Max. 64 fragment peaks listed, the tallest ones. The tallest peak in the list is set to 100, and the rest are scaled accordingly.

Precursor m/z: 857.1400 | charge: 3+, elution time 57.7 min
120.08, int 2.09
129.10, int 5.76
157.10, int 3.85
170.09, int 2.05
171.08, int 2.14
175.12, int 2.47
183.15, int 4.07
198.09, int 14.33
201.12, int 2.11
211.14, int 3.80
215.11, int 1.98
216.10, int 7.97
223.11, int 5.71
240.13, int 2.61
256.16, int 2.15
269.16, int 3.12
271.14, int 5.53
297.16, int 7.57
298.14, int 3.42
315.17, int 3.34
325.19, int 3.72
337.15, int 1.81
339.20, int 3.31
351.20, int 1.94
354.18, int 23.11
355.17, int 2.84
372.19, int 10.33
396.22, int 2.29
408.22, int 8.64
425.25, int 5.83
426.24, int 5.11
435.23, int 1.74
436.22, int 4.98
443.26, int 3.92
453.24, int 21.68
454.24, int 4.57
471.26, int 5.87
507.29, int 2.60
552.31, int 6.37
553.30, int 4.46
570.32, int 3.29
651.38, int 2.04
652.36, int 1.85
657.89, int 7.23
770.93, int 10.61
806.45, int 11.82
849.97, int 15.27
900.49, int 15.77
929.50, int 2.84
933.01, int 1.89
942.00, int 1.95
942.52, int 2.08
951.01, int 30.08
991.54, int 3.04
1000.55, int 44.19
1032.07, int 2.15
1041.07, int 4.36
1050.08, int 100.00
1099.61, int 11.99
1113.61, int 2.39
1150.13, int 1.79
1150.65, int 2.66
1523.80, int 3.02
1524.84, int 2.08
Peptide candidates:
1. GVNTVVVTTSAPEALLASWARISAR [0.99]
Formula: C113H189N33O35; Calculated mass: 2568.4024 Da; Matched intensity: 81%; Bonds covered: 12 of 24; Protein: Developmental pluripotency-associated protein 4 (DPPA4, Q7L190); Protein positions: 188-212; Taxon: Homo sapiens; Neutral mass: 2568.398 Da
Fragment matches: 129.10: a(2), 157.10: b(2), 175.12: y(1), 198.09: int(NT-H2O), 201.12: int(TV), 216.10: int(NT), 271.14: b(3), 297.16: int(VNT-H2O), 315.17: int(VNT), 354.18: b(4)-H2O, 372.19: b(4), 443.26: a(5), 453.24: b(5)-H2O, 471.26: b(5), 552.31: b(6)-H2O, 553.30: b(6)-NH3, 570.32: b(6), 651.38: b(7)-H2O, 652.36: b(7)-NH3, 657.89: y(12)^2, 770.93: y(14)^2, 806.45: y(15)^2, 849.97: y(16)^2, 900.49: y(17)^2, 929.50: y(8)-NH3, 942.00: y(18)-H2O^2, 951.01: y(18)^2, 991.54: y(19)-H2O^2, 1000.55: y(19)^2, 1041.07: y(20)-H2O^2, 1050.08: y(20)^2, 1099.61: y(21)^2, 1113.61: y(10)-NH3, 1150.13: y(22)^2

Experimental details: In terms of species, the sample is from Homo sapiens. How were the ions fragmented? By HCD.